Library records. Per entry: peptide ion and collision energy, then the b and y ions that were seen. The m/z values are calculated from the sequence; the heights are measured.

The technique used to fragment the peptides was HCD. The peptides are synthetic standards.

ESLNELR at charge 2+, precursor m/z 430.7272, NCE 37
m/z 175.119, Int. 0.614 "y1"; m/z 217.082, Int. 0.062 "b2"; m/z 266.148, Int. 0.090 "y4 2+"; m/z 288.203, Int. 0.805 "y2"; m/z 417.246, Int. 0.350 "y3"; m/z 444.209, Int. 0.009 "b4";
m/z 531.289, Int. 1.000 "y4"; m/z 644.373, Int. 0.344 "y5"; m/z 731.405, Int. 0.161 "y6"

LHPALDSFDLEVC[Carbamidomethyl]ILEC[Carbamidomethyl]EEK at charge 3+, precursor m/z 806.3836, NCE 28
m/z 147.113, Int. 0.267 "y1"; m/z 251.150, Int. 0.326 "b2"; m/z 498.743, Int. 0.354 "b9 2+"; m/z 540.739, Int. 0.207 "y8 2+"; m/z 555.285, Int. 0.201 "b10 2+"; m/z 565.229, Int. 0.401 "y4";
m/z 619.806, Int. 0.526 "b11 2+"; m/z 647.351, Int. 0.076 "b6"; m/z 669.340, Int. 0.076 "b12 2+"; m/z 694.271, Int. 0.638 "y5"; m/z 734.383, Int. 0.066 "b7"; m/z 749.356, Int. 0.192 "b13 2+";
m/z 807.355, Int. 0.948 "y6"; m/z 881.452, Int. 0.150 "b8"; m/z 920.439, Int. 0.587 "y7"; m/z 996.479, Int. 0.735 "b9"; m/z 1080.470, Int. 1.000 "y8"; m/z 1109.563, Int. 0.299 "b10";
m/z 1179.538, Int. 0.459 "y9"; m/z 1238.605, Int. 0.635 "b11"; m/z 1308.581, Int. 0.083 "y10"; m/z 1337.674, Int. 0.203 "b12"

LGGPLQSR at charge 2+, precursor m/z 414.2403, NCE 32
m/z 171.113, Int. 0.141 "b2"; m/z 175.119, Int. 0.052 "y1"; m/z 228.134, Int. 0.040 "b3"; m/z 252.150, Int. 0.006 "y4 2+"; m/z 262.151, Int. 0.104 "y2"; m/z 300.677, Int. 0.285 "y5 2+";
m/z 325.187, Int. 0.020 "b4"; m/z 329.188, Int. 0.056 "y6 2+"; m/z 357.698, Int. 0.002 "y7 2+"; m/z 390.210, Int. 0.232 "y3"; m/z 503.294, Int. 0.255 "y4"; m/z 600.346, Int. 0.158 "y5";
m/z 657.368, Int. 0.300 "y6"; m/z 714.389, Int. 1.000 "y7"

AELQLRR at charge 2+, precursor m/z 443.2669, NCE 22
m/z 175.119, Int. 0.390 "y1"; m/z 201.087, Int. 0.192 "b2"; m/z 286.685, Int. 0.023 "y4 2+"; m/z 343.227, Int. 1.000 "y5 2+"; m/z 407.748, Int. 0.030 "y6 2+"; m/z 711.415, Int. 0.362 "b6"

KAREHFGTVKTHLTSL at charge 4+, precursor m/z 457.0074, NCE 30
m/z 110.071, Int. 0.084 "immonium H"; m/z 132.102, Int. 0.833 "y1"; m/z 219.134, Int. 0.488 "y2"; m/z 311.675, Int. 0.200 "b5 2+"; m/z 320.182, Int. 0.036 "y3"; m/z 385.209, Int. 0.310 "b6 2+";
m/z 413.720, Int. 0.118 "b7 2+"; m/z 464.243, Int. 0.280 "b8 2+"; m/z 464.921, Int. 0.345 "b12 3+"; m/z 502.616, Int. 0.469 "b13 3+"; m/z 513.778, Int. 0.121 "b9 2+"; m/z 528.806, Int. 0.338 "y10 2+";
m/z 536.299, Int. 0.502 "b14 3+"; m/z 565.309, Int. 1.000 "b15 3+"; m/z 566.309, Int. 0.133 "y15 3+"; m/z 570.325, Int. 0.048 "y5"; m/z 577.825, Int. 0.411 "b10 2+"; m/z 622.342, Int. 0.140 "b5";
m/z 628.349, Int. 0.065 "b11 2+"; m/z 696.878, Int. 0.066 "b12 2+"; m/z 753.420, Int. 0.043 "b13 2+"

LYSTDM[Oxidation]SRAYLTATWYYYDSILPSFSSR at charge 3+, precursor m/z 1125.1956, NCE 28
m/z 175.119, Int. 0.067 "y1"; m/z 262.151, Int. 0.023 "y2"; m/z 277.155, Int. 0.072 "b2"; m/z 349.183, Int. 0.074 "y3"; m/z 364.187, Int. 0.013 "b3"; m/z 496.251, Int. 0.027 "y4";
m/z 521.237, Int. 0.015 "b9 2+"; m/z 580.261, Int. 0.015 "b5"; m/z 583.283, Int. 0.034 "y5"; m/z 680.336, Int. 1.000 "y6"; m/z 709.835, Int. 0.023 "b12 2+"; m/z 745.353, Int. 0.015 "b13 2+";
m/z 793.420, Int. 0.512 "y7"; m/z 795.877, Int. 0.042 "b14 2+"; m/z 906.504, Int. 0.113 "y8"; m/z 970.448, Int. 0.030 "b16 2+"; m/z 993.536, Int. 0.222 "y9"; m/z 1041.467, Int. 0.059 "b9";
m/z 1108.563, Int. 0.238 "y10"; m/z 1204.530, Int. 0.071 "b10"; m/z 1271.627, Int. 0.231 "y11"; m/z 1317.614, Int. 0.063 "b11"; m/z 1418.662, Int. 0.045 "b12"; m/z 1434.690, Int. 0.186 "y12";
m/z 1489.699, Int. 0.046 "b13"; m/z 1590.747, Int. 0.054 "b14"; m/z 1597.753, Int. 0.079 "y13"; m/z 1776.826, Int. 0.025 "b15"

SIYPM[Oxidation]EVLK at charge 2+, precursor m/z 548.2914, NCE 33
m/z 147.113, Int. 0.097 "y1"; m/z 201.123, Int. 0.442 "b2"; m/z 260.197, Int. 0.046 "y2"; m/z 318.175, Int. 0.005 "y5 2+"; m/z 359.265, Int. 0.050 "y3"; m/z 364.187, Int. 0.026 "b3";
m/z 366.702, Int. 0.455 "y6 2+"; m/z 448.233, Int. 0.250 "y7 2+"; m/z 488.308, Int. 0.076 "y4"; m/z 608.275, Int. 0.049 "b5"; m/z 635.343, Int. 0.116 "y5"; m/z 732.396, Int. 1.000 "y6";
m/z 895.459, Int. 0.491 "y7"

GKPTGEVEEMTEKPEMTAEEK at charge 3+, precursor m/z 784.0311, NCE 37
m/z 147.113, Int. 0.221 "y1"; m/z 186.124, Int. 0.477 "b2"; m/z 203.103, Int. 0.019 "y3 2+"; m/z 276.155, Int. 0.291 "y2"; m/z 283.176, Int. 0.026 "b3"; m/z 384.224, Int. 0.017 "b4";
m/z 405.198, Int. 0.120 "y3"; m/z 467.713, Int. 0.072 "y8 2+"; m/z 476.235, Int. 0.203 "y4"; m/z 531.760, Int. 0.038 "y9 2+"; m/z 570.288, Int. 0.027 "b6"; m/z 577.283, Int. 0.223 "y5";
m/z 596.282, Int. 0.026 "y10 2+"; m/z 646.806, Int. 0.020 "y11 2+"; m/z 669.357, Int. 0.025 "b7"; m/z 708.323, Int. 0.205 "y6"; m/z 712.326, Int. 0.045 "y12 2+"; m/z 776.847, Int. 0.035 "y13 2+";
m/z 798.399, Int. 0.038 "b8"; m/z 837.366, Int. 0.097 "y7"; m/z 841.368, Int. 0.062 "y14 2+"; m/z 890.903, Int. 0.048 "y15 2+"; m/z 927.442, Int. 0.039 "b9"; m/z 934.419, Int. 1.000 "y8";
m/z 983.935, Int. 0.072 "y17 2+"; m/z 1034.458, Int. 0.070 "y18 2+"; m/z 1058.482, Int. 0.023 "b10"; m/z 1062.514, Int. 0.181 "y9"; m/z 1082.985, Int. 0.035 "y19 2+"; m/z 1102.490, Int. 0.009 "b20 2+";
m/z 1159.530, Int. 0.011 "b11"; m/z 1191.556, Int. 0.078 "y10"; m/z 1288.573, Int. 0.021 "b12"; m/z 1292.604, Int. 0.135 "y11"; m/z 1423.644, Int. 0.086 "y12"; m/z 1552.687, Int. 0.057 "y13";
m/z 1681.729, Int. 0.052 "y14"; m/z 1780.798, Int. 0.011 "y15"; m/z 1966.862, Int. 0.008 "y17"

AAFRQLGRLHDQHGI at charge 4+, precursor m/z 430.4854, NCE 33
m/z 132.102, Int. 0.102 "y1"; m/z 143.081, Int. 0.175 "b2"; m/z 189.123, Int. 0.212 "y2"; m/z 326.182, Int. 0.204 "y3"; m/z 353.667, Int. 0.011 "y6 2+"; m/z 410.209, Int. 0.007 "y7 2+";
m/z 422.567, Int. 0.013 "b11 3+"; m/z 446.251, Int. 0.039 "b4"; m/z 450.762, Int. 0.068 "b8 2+"; m/z 454.241, Int. 0.461 "y4"; m/z 465.253, Int. 0.030 "b12 3+"; m/z 477.264, Int. 0.103 "y12 3+";
m/z 516.770, Int. 0.096 "y9 2+"; m/z 526.287, Int. 0.824 "y13 3+"; m/z 529.947, Int. 0.045 "b14 3+"; m/z 549.966, Int. 1.000 "y14 3+"; m/z 569.268, Int. 0.051 "y5"; m/z 573.312, Int. 0.042 "y10 2+";
m/z 574.310, Int. 0.047 "b5"; m/z 575.833, Int. 0.041 "b10 2+"; m/z 633.347, Int. 0.231 "b11 2+"; m/z 637.342, Int. 0.033 "y11 2+"; m/z 697.376, Int. 0.137 "b12 2+"; m/z 706.327, Int. 0.025 "y6";
m/z 819.411, Int. 0.015 "y7"